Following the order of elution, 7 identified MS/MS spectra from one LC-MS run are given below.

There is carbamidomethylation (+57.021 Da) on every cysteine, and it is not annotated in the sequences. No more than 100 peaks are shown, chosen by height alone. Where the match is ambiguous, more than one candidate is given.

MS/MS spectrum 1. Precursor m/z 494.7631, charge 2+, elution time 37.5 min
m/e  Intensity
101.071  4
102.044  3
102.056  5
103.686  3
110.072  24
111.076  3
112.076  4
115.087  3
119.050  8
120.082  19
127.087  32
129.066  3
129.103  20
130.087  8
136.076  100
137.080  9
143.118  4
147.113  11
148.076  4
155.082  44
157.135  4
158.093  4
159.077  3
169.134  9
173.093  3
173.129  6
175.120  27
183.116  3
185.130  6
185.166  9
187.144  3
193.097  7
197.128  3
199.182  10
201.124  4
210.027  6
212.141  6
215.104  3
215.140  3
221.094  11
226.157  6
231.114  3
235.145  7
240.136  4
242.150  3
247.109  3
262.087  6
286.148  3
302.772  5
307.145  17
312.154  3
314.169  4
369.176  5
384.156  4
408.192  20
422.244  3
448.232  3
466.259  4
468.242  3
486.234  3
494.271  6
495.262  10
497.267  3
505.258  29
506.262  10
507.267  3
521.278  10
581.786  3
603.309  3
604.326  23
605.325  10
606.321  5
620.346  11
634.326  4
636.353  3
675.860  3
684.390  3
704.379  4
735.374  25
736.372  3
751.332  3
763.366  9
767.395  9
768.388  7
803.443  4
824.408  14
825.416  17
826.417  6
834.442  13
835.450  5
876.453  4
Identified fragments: 155.082 -> b2, 127.087 -> a2, 735.374 -> y6, 408.192 -> y3, 129.103 -> y1-H2O, 307.145 -> y2, 824.408 -> b8-H2O, 834.442 -> y7, 147.113 -> y1, 620.346 -> y5, 521.278 -> y4, 130.087 -> y1-NH3, 226.157 -> a3, 835.450 -> y7 isotope, 369.176 -> b4, 736.372 -> y6 isotope, 468.242 -> b5, 312.154 -> internal-PVD
Potential peptides:
* GPVDVITCK (99%)
Precursor neutral mass: 987.512 Da

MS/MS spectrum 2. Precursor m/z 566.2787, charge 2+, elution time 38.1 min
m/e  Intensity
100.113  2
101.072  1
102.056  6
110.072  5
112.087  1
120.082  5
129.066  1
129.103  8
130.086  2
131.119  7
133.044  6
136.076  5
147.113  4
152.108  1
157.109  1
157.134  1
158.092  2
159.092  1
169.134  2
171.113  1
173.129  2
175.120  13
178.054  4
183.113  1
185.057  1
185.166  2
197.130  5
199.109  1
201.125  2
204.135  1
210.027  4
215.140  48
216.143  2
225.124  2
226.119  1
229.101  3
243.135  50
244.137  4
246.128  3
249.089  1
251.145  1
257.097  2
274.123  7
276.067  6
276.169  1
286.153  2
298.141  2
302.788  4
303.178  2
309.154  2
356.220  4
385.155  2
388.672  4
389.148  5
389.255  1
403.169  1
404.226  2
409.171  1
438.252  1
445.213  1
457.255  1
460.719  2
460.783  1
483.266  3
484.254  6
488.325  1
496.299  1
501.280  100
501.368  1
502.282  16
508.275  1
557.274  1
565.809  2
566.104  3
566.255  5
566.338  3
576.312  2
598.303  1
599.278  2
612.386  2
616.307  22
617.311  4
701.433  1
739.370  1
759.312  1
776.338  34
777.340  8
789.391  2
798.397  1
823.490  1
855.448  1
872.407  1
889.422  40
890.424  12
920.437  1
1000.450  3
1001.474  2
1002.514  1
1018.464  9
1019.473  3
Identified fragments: 501.280 -> y4, 243.135 -> b2, 215.140 -> a2, 889.422 -> y7, 776.338 -> y6, 616.307 -> y5, 502.282 -> y4 isotope, 175.120 -> y1, 890.424 -> y7 isotope, 1018.464 -> y8, 777.340 -> y6 isotope, 274.123 -> internal-LC, 484.254 -> y4-NH3, 276.067 -> internal-CD, 102.056 -> E immonium, 133.044 -> C(cam) immonium, 389.148 -> internal-LCD, 617.311 -> y5 isotope, 388.672 -> y6++, 356.220 -> b3, 244.137 -> b2 isotope, 1000.450 -> y8-H2O, 246.128 -> internal-LC-CO, 483.266 -> y4-H2O, 1019.473 -> y8 isotope, 303.178 -> y2, 216.143 -> a2 isotope, 599.278 -> y5-NH3, 385.155 -> internal-ELC-H2O, 158.092 -> y1-NH3, 225.124 -> b2-H2O, 286.153 -> y2-NH3, 404.226 -> y3, 759.312 -> y6-NH3, 101.072 -> Q immonium, 251.145 -> y4++, 112.087 -> R-NH3 immonium, 199.109 -> internal-PT, 445.213 -> y7++, 157.109 -> y1-H2O, 403.169 -> internal-ELC, 557.274 -> p-H2O++, 171.113 -> internal-PT-CO
Potential peptides:
* LELCDPTQR (99%)
Precursor neutral mass: 1130.543 Da

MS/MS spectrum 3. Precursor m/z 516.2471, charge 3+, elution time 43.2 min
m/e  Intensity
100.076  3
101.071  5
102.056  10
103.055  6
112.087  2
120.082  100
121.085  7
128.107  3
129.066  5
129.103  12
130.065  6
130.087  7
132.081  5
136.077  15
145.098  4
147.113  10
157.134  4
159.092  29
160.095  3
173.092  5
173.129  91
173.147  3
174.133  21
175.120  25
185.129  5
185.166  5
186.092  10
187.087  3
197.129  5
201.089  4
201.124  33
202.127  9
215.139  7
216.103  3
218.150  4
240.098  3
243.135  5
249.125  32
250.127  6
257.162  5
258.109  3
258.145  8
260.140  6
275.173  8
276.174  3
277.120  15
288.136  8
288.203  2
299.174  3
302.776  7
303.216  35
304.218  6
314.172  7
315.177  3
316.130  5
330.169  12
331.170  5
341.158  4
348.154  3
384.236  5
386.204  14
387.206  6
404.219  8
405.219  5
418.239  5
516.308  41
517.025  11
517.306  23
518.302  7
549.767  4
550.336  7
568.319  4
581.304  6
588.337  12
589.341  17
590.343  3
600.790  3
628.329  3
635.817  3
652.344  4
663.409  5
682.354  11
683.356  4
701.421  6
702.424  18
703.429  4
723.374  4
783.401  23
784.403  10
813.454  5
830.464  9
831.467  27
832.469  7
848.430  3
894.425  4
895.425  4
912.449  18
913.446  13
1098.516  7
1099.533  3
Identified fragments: 120.082 -> F immonium, 303.216 -> y2, 249.125 -> a2, 159.092 -> W immonium, 175.120 -> y1, 783.401 -> y6, 912.449 -> y7, 136.077 -> Y immonium, 277.120 -> b2, 913.446 -> y7 isotope, 682.354 -> y5, 784.403 -> y6 isotope, 102.056 -> E immonium, 1098.516 -> y8, 121.085 -> F immonium isotope, 581.304 -> y4, 250.127 -> a2 isotope, 304.218 -> y2 isotope, 418.239 -> y3, 894.425 -> y7-H2O, 895.425 -> y7-H2O isotope, 683.356 -> y5 isotope, 549.767 -> y8++, 635.817 -> y10++, 160.095 -> W immonium isotope, 348.154 -> b3, 112.087 -> R-NH3 immonium
Potential peptides:
* FEATWETTYDKR (99%)
Precursor neutral mass: 1545.719 Da

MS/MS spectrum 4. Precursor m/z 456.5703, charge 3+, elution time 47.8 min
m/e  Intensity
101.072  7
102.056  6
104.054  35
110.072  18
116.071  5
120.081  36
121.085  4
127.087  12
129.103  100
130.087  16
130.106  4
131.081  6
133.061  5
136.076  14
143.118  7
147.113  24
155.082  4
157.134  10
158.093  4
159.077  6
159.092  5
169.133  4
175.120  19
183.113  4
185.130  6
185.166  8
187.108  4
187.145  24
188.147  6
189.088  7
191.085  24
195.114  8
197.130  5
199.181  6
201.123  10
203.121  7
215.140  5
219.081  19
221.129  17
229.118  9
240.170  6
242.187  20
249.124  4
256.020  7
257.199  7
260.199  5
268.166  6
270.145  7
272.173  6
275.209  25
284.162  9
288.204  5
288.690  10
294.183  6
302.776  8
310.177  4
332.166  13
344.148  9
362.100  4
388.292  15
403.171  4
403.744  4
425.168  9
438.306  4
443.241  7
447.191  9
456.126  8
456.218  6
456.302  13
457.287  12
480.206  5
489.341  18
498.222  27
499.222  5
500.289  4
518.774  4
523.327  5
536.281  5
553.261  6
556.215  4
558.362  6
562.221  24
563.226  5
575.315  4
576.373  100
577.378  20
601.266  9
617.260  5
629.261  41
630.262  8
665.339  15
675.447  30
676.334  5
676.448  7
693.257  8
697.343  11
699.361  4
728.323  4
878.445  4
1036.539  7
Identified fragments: 576.373 -> y5, 129.103 -> y1-H2O, 629.261 -> b6-CH4SO, 104.054 -> M immonium, 675.447 -> y6, 498.222 -> b5-CH4SO, 275.209 -> y2, 147.113 -> y1, 562.221 -> b5, 191.085 -> a2, 577.378 -> y5 isotope, 219.081 -> b2, 489.341 -> y4, 130.087 -> y1-NH3, 388.292 -> y3, 332.166 -> b3, 288.690 -> y5++, 447.191 -> b4, 344.148 -> internal-LDD, 630.262 -> b6-CH4SO isotope, 693.257 -> b6, 257.199 -> y2-H2O, 676.448 -> y6 isotope, 1036.539 -> y9, 558.362 -> y5-H2O, 268.166 -> b3-CH4SO, 563.226 -> b5 isotope, 499.222 -> b5-CH4SO isotope, 362.100 -> internal-DDM, 130.106 -> y1-H2O isotope, 518.774 -> y9++, 155.082 -> b2-CH4SO, 403.744 -> y7++, 575.315 -> y10++
Potential peptides:
* M(+15.99)ALDDMVSTLKK (99%)
Protein's organism: Rattus norvegicus | Precursor neutral mass: 1366.689 Da

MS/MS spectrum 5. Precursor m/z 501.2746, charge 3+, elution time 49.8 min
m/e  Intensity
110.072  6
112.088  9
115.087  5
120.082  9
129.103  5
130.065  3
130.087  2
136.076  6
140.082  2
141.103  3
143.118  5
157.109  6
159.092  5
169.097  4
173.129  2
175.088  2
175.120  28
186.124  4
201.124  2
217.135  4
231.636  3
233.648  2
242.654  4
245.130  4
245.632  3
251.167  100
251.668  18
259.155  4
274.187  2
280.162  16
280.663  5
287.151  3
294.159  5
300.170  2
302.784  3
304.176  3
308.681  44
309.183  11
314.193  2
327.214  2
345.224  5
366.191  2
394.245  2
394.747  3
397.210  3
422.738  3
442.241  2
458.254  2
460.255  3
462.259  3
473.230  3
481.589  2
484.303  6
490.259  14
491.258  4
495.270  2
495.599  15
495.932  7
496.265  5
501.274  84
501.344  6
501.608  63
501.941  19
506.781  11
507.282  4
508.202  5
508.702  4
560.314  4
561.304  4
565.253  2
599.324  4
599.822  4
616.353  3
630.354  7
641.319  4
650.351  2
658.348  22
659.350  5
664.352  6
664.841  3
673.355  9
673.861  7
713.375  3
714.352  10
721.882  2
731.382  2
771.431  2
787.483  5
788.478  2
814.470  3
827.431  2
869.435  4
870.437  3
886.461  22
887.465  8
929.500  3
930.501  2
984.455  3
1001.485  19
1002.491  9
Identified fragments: 251.167 -> y4++, 501.274 -> p+++, 501.608 -> p+++ isotope, 308.681 -> y5++, 175.120 -> y1, 658.348 -> b5, 886.461 -> b7, 501.941 -> p+++ 2nd isotope, 1001.485 -> b8, 251.668 -> y4++ isotope, 495.599 -> p-NH3+++, 490.259 -> b3, 506.781 -> y9++, 309.183 -> y5++ isotope, 714.352 -> y6-NH3, 673.355 -> y11++, 120.082 -> F immonium, 112.088 -> R-NH3 immonium, 1002.491 -> b8 isotope, 887.465 -> b7 isotope, 673.861 -> y11++ isotope, 630.354 -> a5, 495.932 -> p-NH3+++ isotope, 484.303 -> y4-NH3, 664.352 -> b11++, 157.109 -> y1-H2O, 159.092 -> W immonium, 659.350 -> b5 isotope, 496.265 -> p-NH3+++ 2nd isotope, 294.159 -> b4++, 242.654 -> y4-NH3++, 599.324 -> y5-NH3, 169.097 -> internal-PA, 491.258 -> b3 isotope, 507.282 -> y9++ isotope, 641.319 -> b5-NH3, 869.435 -> b7-NH3, 664.841 -> y11-NH3++, 473.230 -> b3-NH3, 287.151 -> b2-NH3, 422.738 -> y7++, 984.455 -> b8-NH3, 616.353 -> y5, 462.259 -> a3, 141.103 -> internal-PA-CO, 870.437 -> b7-NH3 isotope, 713.375 -> y6-H2O, 304.176 -> b2, 397.210 -> internal-PAID, 314.193 -> y2-NH3, 771.431 -> b6, 827.431 -> y7-NH3, 300.170 -> y5-NH3++, 366.191 -> y6++, 327.214 -> internal-GLR, 458.254 -> y8++, 731.382 -> y6, 495.270 -> p-H2O+++, 442.241 -> internal-DGLR
Potential peptides:
* RFWPAIDDGLRR (99%)
Precursor neutral mass: 1500.802 Da

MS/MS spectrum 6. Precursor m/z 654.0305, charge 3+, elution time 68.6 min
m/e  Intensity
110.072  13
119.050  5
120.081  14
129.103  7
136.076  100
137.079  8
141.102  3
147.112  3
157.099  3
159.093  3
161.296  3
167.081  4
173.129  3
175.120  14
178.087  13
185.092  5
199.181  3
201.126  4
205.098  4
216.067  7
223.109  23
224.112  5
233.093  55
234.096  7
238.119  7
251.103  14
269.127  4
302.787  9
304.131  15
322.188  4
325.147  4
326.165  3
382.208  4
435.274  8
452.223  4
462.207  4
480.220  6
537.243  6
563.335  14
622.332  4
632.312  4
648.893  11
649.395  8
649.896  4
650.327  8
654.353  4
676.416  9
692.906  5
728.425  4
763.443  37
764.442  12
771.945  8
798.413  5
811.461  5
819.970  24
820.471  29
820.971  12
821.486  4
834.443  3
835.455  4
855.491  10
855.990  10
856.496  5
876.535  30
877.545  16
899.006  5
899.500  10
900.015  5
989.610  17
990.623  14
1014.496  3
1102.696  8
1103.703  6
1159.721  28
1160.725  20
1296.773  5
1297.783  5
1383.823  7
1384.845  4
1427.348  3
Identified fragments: 136.076 -> Y immonium, 233.093 -> b2-H2O, 763.443 -> y6, 876.535 -> y7, 820.471 -> y15++ isotope, 1159.721 -> y10, 819.970 -> y15++, 223.109 -> a2, 1160.725 -> y10 isotope, 989.610 -> y8, 877.545 -> y7 isotope, 304.131 -> b3-H2O, 251.103 -> b2, 120.081 -> F immonium, 563.335 -> y4, 175.120 -> y1, 110.072 -> H immonium, 820.971 -> y15++ 2nd isotope, 764.442 -> y6 isotope, 648.893 -> y11++, 899.500 -> y17++ isotope, 855.990 -> y16++ isotope, 855.491 -> y16++, 676.416 -> y5, 649.395 -> y11++ isotope, 1102.696 -> y9, 435.274 -> y3, 137.079 -> Y immonium isotope, 1383.823 -> y12, 234.096 -> b2-H2O isotope, 480.220 -> internal-PSASH, 537.243 -> internal-PSASHG, 1103.703 -> y9 isotope, 1296.773 -> y11, 185.092 -> internal-PS, 1297.783 -> y11 isotope, 899.006 -> y17++, 856.496 -> y16++ 2nd isotope, 224.112 -> a2 isotope, 811.461 -> y15-NH3++, 649.896 -> y11++ 2nd isotope, 167.081 -> internal-PS-H2O, 322.188 -> y2, 157.099 -> internal-PS-CO
Potential peptides:
* YSAPSASHGLIISLQLFR (99%)
Precursor neutral mass: 1959.070 Da

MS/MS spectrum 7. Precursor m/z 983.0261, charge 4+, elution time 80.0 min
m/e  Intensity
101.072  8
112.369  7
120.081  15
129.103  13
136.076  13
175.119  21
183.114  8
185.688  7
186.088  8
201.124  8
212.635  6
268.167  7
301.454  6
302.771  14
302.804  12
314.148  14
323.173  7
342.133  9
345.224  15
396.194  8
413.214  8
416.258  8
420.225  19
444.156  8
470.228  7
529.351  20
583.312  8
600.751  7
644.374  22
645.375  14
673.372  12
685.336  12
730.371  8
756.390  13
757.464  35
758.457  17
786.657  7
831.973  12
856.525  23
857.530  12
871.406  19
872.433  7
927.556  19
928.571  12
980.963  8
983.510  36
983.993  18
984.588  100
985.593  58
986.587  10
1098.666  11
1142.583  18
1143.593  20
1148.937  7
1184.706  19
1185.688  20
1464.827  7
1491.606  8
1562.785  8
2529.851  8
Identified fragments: 757.464 -> y7, 856.525 -> y8, 644.374 -> y6, 175.119 -> y1, 529.351 -> y5, 1143.593 -> b10 isotope, 927.556 -> y9, 420.225 -> internal-PPPQ, 1184.706 -> y12, 1142.583 -> b10, 120.081 -> F immonium, 345.224 -> y3, 314.148 -> b3, 645.375 -> a6, 673.372 -> b6, 857.530 -> y8 isotope, 342.133 -> internal-PDE, 413.214 -> b4, 186.088 -> b2, 101.072 -> Q immonium, 444.156 -> internal-PCAD, 396.194 -> b4-NH3, 416.258 -> y4, 183.114 -> internal-SL-H2O, 201.124 -> internal-SL, 323.173 -> internal-PPQ, 470.228 -> internal-KPDE
Potential peptides:
* GQQVFLKPDEPPPQPCADSLQDALLSLGAVIDIAGLR (90%)
Precursor neutral mass: 3928.075 Da

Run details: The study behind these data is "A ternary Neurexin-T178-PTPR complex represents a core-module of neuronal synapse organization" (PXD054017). Organisms in this study: Mus musculus and Rattus norvegicus. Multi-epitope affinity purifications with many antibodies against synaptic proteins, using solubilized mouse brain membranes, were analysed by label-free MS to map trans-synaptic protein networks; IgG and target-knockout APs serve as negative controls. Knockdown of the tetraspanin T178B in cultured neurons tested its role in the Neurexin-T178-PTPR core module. The peptides come from proteins digested with trypsin. These are HCD spectra.